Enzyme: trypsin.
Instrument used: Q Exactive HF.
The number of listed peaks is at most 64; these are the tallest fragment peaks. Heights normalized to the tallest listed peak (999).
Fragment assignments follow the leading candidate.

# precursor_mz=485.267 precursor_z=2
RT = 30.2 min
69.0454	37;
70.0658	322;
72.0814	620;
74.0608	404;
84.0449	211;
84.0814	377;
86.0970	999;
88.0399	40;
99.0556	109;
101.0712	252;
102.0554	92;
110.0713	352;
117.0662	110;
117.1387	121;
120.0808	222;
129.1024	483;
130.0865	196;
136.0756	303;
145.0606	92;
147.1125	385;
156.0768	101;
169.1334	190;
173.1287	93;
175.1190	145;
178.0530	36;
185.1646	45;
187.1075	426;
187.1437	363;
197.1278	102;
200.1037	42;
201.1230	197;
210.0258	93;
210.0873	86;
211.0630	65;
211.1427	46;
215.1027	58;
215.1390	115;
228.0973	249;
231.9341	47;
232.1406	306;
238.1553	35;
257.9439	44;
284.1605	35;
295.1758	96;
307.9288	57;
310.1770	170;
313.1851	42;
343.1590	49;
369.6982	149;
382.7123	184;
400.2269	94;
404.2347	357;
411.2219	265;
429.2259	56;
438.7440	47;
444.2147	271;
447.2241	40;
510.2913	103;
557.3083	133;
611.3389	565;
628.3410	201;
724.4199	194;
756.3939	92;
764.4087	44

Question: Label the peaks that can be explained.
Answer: y1 +K (147.1125), y2 +Y (310.1770), y3 +T (411.2219), y4 +V (510.2913), y5 +T (611.3389), y6 +I (724.4199), b2 +GS (145.0606), y1-H2O (129.1024), y1-NH3 (130.0865), y7-H2O²⁺ (404.2347), b3-H2O (228.0973), a2 (117.0662), immonium V (72.0814), immonium T (74.0608), immonium K-NH3 (84.0814), immonium L/I (86.0970), immonium Y (136.0756)

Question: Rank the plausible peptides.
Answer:
  GSTITVTYK (prob. 0.99)